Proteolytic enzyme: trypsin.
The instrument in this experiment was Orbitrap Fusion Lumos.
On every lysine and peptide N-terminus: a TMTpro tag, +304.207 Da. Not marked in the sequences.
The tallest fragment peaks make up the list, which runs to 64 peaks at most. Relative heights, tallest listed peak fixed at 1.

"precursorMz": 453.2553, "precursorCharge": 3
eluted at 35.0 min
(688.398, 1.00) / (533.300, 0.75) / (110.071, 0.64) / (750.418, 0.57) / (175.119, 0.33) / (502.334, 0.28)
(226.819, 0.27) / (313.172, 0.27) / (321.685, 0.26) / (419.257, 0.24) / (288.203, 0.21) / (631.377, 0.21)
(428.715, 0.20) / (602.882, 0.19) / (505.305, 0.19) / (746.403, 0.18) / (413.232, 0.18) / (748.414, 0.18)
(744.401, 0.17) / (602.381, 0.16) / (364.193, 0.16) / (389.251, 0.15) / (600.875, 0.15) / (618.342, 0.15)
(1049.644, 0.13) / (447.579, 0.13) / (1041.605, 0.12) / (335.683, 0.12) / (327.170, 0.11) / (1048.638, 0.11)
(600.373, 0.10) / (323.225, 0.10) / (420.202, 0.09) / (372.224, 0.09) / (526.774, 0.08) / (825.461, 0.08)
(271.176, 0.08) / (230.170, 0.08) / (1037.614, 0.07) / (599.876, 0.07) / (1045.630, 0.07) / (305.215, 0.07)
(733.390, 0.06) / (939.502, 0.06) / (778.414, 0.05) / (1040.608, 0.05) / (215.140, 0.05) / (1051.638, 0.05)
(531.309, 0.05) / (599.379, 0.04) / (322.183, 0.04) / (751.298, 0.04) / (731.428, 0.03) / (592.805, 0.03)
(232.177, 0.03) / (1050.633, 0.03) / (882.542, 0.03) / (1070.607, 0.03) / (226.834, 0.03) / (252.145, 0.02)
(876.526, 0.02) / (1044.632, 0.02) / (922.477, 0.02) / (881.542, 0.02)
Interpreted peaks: y1 +R 175.119, y2 +I 288.203, y3 +T 389.251, y4 +I 502.334, y5 +Q(deam) 631.377, y6 +G 688.398, y7 +H 825.461, y7++ 413.232, y8 +N 939.502, b1 +N 419.257, b2 +N 533.300, b3++ +H 335.683, b4++ +G 364.193, b5++ +Q(deam) 428.715, y2-NH3 271.176, y3-NH3 372.224, y8-NH3 922.477, b3-NH3++ 327.170, b5-NH3++ 420.202, b7-H2O++ 526.774, a2 505.305, precursor-NH3+++ 447.579, internal IT 215.140, imm(H) 110.071, whole tag 305.215
Peptide call: NNHGQ(deam)ITIR, probability 99%
Molecular formula: C51[13C]7H97N17[15N]2O18
Calculated mass: 1356.7435 Da
Protein's organism: Bdellovibrio bacteriovorus
Measured neutral mass: 1356.744 Da